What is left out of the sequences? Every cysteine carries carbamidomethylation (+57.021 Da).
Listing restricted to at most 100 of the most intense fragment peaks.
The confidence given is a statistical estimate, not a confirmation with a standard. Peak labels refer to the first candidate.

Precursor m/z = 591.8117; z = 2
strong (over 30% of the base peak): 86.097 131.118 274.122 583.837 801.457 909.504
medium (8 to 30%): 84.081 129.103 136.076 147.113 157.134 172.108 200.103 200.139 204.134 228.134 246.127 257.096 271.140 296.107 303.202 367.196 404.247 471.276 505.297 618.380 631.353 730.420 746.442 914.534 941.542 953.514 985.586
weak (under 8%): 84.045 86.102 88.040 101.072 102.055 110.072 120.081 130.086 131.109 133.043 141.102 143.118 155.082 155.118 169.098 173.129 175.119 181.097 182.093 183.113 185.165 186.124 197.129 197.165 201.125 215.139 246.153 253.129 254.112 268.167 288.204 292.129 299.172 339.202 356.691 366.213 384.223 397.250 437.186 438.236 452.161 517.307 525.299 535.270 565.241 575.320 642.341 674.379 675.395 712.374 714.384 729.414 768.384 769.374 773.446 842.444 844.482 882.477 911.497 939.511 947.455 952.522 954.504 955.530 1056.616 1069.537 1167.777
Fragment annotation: y1 +K = 147.113, y2 +G = 204.134, y3 +V = 303.202, y4 +T = 404.247, y5 +T = 505.297, y6 +L = 618.380, y7 +Q = 746.442, y8 +Y = 909.504, y9 +C = 1069.537, y9^2+ = 535.270, b2 +LC = 274.122, b3 +Y = 437.186, b4 +Q = 565.241, y1-18 = 129.103, y1-17 = 130.086, y2-18 = 186.124, y7-17 = 729.414, a2 = 246.127, internal CYQ = 452.161, imm(Q-17) = 84.045, imm(K-17) = 84.081, imm(L/I) = 86.097, imm(Q) = 101.072, imm(C(cam)) = 133.043, imm(Y) = 136.076
Possible peptides:
1. LCYQLTTVGK (99%)
Modified residues: only the fixed ones; Molecular formula: C52H87N13O16S; Calculated mass: 1181.6114 Da; Precursor error: -2.2 ppm; Bond coverage: 9 of 9; Protein's organism: Homo sapiens; Precursor neutral mass: 1181.609 Da; Order not fixed by the main ion series: none

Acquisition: Organism(s): Homo sapiens. Conditions of this sample: run type: fraction series; strain: Hep3B; material: cells; health: hepatocellular carcinoma; method: Q Exactive, data-dependent LC-MS/MS; fraction: fraction 8. Fragmentation mode: HCD.